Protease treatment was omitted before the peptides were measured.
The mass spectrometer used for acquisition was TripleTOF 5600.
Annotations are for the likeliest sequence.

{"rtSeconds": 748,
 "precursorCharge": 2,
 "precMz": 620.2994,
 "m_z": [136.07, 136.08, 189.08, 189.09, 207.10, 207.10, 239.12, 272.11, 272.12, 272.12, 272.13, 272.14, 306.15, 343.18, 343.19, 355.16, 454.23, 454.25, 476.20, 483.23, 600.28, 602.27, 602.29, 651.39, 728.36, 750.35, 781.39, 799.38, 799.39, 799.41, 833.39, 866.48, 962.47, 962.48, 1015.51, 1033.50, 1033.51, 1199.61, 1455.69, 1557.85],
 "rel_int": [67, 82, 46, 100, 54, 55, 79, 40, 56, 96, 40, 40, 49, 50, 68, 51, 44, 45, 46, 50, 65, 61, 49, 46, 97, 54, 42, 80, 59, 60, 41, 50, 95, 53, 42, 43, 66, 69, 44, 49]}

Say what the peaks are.
y2-H2O 189.09
b8 728.36
b3 272.12
b10 962.47
imm(Y) 136.08
b7 600.28
b9 799.39
y8-H2O 750.35
y2 207.10
internal AYA 306.15
b5-H2O 454.23
b11 1033.50
b11-H2O 1015.51
b9-H2O 781.39

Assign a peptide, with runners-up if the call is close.
VGDVTGAQAYAST [firm]

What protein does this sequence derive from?
Interferon-induced transmembrane protein 2 (IFITM2, Q01629), residues 89 to 101 (other genes whose proteins hold it: 2).